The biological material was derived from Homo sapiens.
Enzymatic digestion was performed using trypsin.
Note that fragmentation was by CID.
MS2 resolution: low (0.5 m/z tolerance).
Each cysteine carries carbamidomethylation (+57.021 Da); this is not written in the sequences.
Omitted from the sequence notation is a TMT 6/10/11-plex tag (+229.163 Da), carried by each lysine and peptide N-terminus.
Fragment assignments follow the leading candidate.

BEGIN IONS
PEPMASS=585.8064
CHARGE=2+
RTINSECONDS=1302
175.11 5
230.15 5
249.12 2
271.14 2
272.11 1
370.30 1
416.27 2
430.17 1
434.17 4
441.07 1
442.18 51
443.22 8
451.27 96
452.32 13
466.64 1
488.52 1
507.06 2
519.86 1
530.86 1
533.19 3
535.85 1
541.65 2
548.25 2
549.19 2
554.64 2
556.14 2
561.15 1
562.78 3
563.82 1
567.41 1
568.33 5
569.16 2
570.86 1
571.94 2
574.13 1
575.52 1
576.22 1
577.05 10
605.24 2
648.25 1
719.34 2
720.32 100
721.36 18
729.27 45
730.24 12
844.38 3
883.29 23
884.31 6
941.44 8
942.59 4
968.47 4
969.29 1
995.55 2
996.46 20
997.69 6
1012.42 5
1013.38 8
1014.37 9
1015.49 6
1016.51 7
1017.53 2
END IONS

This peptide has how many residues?
It contains 7 residues.

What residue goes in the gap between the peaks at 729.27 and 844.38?
The interval measures 115.11 and matches aspartate (D), residue mass 115.03.

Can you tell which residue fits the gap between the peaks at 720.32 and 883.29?
A residue mass of 163.06, that of tyrosine (Y), matches the observed gap of 162.97.

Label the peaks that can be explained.
y1 175.11 | y3 451.27 | y5 729.27 | y6 844.38 | b2 442.18 | b4 720.32 | b5 883.29 | b6 996.46 | y2-NH3 271.14 | y3-NH3 434.17 | a6 968.47 | prec-H2O++ 577.05 | b2 13C 443.22 | y3 13C 452.32 | b4 13C 721.36 | y5 13C 730.24 | b5 13C 884.31

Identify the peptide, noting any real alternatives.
{"PDYDYLR": 0.99}

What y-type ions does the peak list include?
y1, y3, y5 and y6.